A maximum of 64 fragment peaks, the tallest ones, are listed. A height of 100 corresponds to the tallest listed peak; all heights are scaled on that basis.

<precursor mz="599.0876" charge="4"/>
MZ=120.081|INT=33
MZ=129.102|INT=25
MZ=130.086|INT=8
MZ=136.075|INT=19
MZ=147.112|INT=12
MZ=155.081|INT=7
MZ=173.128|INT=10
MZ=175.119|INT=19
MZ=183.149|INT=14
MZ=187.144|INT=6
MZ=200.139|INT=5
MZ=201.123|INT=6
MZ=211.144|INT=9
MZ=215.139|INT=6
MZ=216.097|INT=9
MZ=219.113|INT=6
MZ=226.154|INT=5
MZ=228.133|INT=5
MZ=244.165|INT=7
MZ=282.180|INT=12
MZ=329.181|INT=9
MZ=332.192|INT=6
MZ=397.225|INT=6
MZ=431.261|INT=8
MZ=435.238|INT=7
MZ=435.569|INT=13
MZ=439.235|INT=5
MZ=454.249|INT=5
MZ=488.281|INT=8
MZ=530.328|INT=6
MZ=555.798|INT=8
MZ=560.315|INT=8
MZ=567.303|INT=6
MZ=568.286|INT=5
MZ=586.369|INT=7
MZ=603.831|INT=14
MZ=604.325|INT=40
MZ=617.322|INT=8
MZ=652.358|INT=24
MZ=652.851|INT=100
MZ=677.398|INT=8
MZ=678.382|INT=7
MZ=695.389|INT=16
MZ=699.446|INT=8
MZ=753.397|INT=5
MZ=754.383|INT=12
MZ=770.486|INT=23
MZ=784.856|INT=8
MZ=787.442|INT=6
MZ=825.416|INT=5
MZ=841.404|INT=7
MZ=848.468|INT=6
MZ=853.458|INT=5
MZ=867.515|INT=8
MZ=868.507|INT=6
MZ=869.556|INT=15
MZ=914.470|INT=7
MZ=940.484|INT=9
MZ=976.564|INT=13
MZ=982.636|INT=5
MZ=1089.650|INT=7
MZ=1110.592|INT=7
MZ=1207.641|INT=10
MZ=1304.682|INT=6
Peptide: KPPMLQPLALPPGLSVHQ[Deamidated]ALER (confident)
Modifications: deamidation on Q18
Molecular formula: C109H181N29O29S
Monoisotopic mass: 2392.3301 Da
Intensity explained: 50%
Source protein: Phosphoribosylformylglycinamidine synthase (PFAS, O15067)
Protein positions: 646-667
Precursor neutral mass: 2392.321 Da
Residues the ladder does not order: K1-P2, P3-M4, L5-Q6, P7-A9, G13-L14, A19-E21
Peak annotations:
ion	m/z
y1	175.12
y4	488.28
y5	617.32
y6	754.38
y7	853.46
y8	940.48
y10	1110.59
y10²⁺	555.80
y11	1207.64
y11²⁺	604.33
y12	1304.68
y12²⁺	652.85
y12³⁺	435.57
b2	226.15
b4	454.25
b6	695.39
b9	976.56
b10	1089.65
b4-NH3²⁺	219.11
internal PG	155.08
internal LS-CO	173.13
internal PL-CO	183.15
internal LS	201.12
internal PL	211.14
internal PLA	282.18
internal PPML	439.24

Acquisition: Taxon: Homo sapiens. Conditions of this sample: run type: fraction series; strain: HEK293; material: cells; dose: 1 mg peptide; fraction: 06. Digestion protease: trypsin. Peptides were fragmented with HCD.